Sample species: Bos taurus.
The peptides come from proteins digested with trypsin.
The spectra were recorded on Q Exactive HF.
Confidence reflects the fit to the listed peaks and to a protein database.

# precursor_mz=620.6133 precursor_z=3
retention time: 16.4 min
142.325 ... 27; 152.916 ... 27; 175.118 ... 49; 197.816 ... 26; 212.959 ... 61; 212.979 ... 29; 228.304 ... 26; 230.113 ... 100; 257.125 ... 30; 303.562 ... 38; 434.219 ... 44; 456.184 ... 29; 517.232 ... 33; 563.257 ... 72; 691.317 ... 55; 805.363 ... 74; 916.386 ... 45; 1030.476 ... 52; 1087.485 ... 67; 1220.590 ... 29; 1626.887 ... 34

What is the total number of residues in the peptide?
It has 16 residues.

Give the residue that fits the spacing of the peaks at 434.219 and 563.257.
The distance between the peaks is 129.038, which fits the residue mass of glutamate (E), 129.043.

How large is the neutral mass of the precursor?
1858.818 Da = 3 × (m/z − 1.00728).

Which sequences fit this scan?
TQESAQQGPQNQEMQR (prob. 99%)

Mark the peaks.
175.118: y1, 230.113: b2, 257.125: int QQ, 434.219: y3, 517.232: b5, 563.257: y4, 691.317: y5, 805.363: y6, 916.386: y7-NH3, 1030.476: y8, 1087.485: y9

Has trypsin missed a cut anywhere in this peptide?
No, none.

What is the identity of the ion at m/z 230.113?
m/z 230.113 is assigned as b2, that is, the first 2 residues (TQ), charge 1+.

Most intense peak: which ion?
The peak at m/z 230.113 belongs to b2, i.e. the first 2 residues (TQ), charge 1+.

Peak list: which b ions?
b2 and b5.